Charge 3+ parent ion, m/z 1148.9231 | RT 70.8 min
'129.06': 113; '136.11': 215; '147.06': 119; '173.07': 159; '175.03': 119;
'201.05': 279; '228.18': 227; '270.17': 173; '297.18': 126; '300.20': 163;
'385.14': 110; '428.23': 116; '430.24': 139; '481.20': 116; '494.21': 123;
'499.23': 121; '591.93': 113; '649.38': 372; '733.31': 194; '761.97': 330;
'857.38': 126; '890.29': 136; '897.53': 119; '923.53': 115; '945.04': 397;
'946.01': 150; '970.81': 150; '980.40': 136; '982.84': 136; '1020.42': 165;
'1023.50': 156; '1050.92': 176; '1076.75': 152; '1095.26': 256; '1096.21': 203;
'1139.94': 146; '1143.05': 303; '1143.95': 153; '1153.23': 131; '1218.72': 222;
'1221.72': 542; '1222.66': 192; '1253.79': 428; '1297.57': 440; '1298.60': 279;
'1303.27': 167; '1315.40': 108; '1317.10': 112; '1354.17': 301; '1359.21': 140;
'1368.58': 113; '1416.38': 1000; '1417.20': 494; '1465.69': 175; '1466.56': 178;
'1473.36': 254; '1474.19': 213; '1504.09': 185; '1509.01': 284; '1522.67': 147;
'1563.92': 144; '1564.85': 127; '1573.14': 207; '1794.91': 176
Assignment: SLVQANPEVAMDSIVHMTQHISPTQRAEVVR isolated at M+1, probability 0.85 / something else, probability 0.15
PTMs: none
Elemental formula: C146H243N45O47S2
Theoretical neutral mass: 3442.7449 Da
Matched intensity: 31%
Bonds covered: 9 of 30
Observed mass: 3443.747 Da (M+1 peak)
Order not shown by the fragments: S1-L2, P7-E8, A10-T24, Q25-V30
Ions assigned:
1416.38  y25++
1253.79  y22++
1509.01  y27++
201.05  b2
1095.26  y19++ or b20++
1473.36  y26++
1573.14  y28++
1303.27  y23++
300.20  b3
173.07  a2
1563.92  y28-H2O++
982.84  y26+++
857.38  y7
499.23  b5
175.03  y1
428.23  b4
481.20  b5-H2O

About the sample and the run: The proteins had been digested by trypsin. These are HCD spectra acquired on Orbitrap Fusion. Fragment m/z values are accurate only to about 0.5.